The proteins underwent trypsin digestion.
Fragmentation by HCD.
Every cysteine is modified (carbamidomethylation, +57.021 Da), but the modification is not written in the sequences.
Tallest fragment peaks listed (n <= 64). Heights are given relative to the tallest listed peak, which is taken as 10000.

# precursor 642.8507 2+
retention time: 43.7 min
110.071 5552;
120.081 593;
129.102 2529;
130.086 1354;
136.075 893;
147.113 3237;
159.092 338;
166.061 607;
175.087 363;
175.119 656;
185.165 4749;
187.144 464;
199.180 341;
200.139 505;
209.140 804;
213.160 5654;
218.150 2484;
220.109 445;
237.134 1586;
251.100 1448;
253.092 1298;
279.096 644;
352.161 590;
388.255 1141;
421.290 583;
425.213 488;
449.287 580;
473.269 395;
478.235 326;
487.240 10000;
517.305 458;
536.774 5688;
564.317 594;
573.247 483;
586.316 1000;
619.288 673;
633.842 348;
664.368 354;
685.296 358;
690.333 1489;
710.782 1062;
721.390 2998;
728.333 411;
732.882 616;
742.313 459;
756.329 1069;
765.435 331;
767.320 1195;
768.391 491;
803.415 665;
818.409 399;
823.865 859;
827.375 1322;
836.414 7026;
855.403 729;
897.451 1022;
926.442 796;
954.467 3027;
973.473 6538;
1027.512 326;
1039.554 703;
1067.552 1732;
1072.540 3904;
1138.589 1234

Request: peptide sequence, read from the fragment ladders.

The precursor sits at m/z 642.8507 with charge 2+, so the neutral mass is 1283.687 Da.

For the y series, read from the C-terminus and start from water plus a proton (19.018):
y1 147.113: +128.095 = K
y2 218.150: +71.037 = A
y4 388.255: +170.105 = a gap that could be A + V, or G + L/I
y6 664.368: +276.113 = a gap that could be E + F
y7 721.390: +57.022 = G
y8 836.414: +115.024 = D
y9 973.473: +137.059 = H
y10 1072.540: +99.067 = V
What is left from the last y ion to MH+: 212.15 = a gap that could be L/I + V

The b ions, taken from the N-terminus, build up from a proton (1.007):
b2 213.160: +212.153 = a gap that could be L/I + V
b4 449.287: +236.127 = a gap that could be H + V
b5 564.317: +115.030 = D
b? 897.451: +333.134 = a gap that could be F + W, or M(+15.99) + W
b? 954.467: +57.016 = G
b? 1067.552: +113.085 = L/I
b? 1138.589: +71.037 = A
What is left from the last b ion to MH+ less water: 128.09 = K

Putting the steps together: <gap 212.153>VHDG<gap 276.113>GLAK. This is not a full sequence. L stands for leucine or isoleucine, which have the same mass.

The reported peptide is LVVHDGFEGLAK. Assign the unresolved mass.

LV accounts for the 212.153 gap (calc. 212.152).
FE accounts for the 276.113 gap (calc. 276.111).
Its calculated mass is 1283.687 Da, and the precursor gives 1283.687.

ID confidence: 99%
Interpreted peaks:
487.240,y9^2
836.414,y8
973.473,y9
536.774,y10^2
213.160,b2
110.071,imm H
185.165,a2
1072.540,y10
147.113,y1
954.467,b9
721.390,y7
129.102,y1-H2O
218.150,y2
1067.552,b10
237.134,VH internal
130.086,y1-NH3
253.092,HD internal
1138.589,b11
388.255,y4
897.451,b8
209.140,VH-CO internal
1039.554,a10
564.317,b5
120.081,imm F
352.161,VHD internal
421.290,a4
449.287,b4
200.139,y2-H2O
818.409,y8-H2O
664.368,y6
633.842,precursor-H2O^2
478.235,y9-H2O^2